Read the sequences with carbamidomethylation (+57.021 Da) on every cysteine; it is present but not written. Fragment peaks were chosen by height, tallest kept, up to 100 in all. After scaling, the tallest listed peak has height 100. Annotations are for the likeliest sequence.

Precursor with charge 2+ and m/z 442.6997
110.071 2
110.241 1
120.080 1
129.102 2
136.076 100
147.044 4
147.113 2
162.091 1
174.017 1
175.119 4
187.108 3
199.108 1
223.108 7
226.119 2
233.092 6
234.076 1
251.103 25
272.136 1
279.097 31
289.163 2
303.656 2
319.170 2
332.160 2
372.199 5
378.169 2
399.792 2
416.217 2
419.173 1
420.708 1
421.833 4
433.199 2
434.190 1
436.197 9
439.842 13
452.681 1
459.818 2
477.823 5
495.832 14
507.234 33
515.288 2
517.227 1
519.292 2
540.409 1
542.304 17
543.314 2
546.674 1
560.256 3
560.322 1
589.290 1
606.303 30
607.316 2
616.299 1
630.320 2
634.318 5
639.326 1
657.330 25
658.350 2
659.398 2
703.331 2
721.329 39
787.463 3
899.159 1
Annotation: 136.076 = imm(Y); 175.119 = y1; 251.103 = a2; 272.136 = y2-NH3; 279.097 = b2; 289.163 = y2; 303.656 = y5++; 372.199 = y3-CH4SO; 378.169 = b3; 419.173 = y3-NH3; 434.190 = prec-NH3++; 436.197 = y3; 507.234 = y4; 542.304 = y5-CH4SO; 606.303 = y5; 657.330 = y6-CH4SO; 721.329 = y6
Rank 1: YDVAM(+15.99)NR
Reliability: 99%
Mods: oxidation on M5 | Monoisotopic mass: 883.3858 Da | Mass error: -1.1 ppm | Share of listed intensity explained: 73% | Backbone bonds with an ion: 6 of 6 | Protein: Golgi phosphoprotein 3-like (GOLPH3L, Q9H4A5) | Location: 247-253 | Neutral mass: 883.385 Da

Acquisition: The sample was prepared from Homo sapiens. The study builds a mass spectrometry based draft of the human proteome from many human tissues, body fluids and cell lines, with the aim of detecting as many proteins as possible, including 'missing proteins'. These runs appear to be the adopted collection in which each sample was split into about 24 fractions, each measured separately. Cleaved with trypsin. For these spectra the fragmentation method was HCD.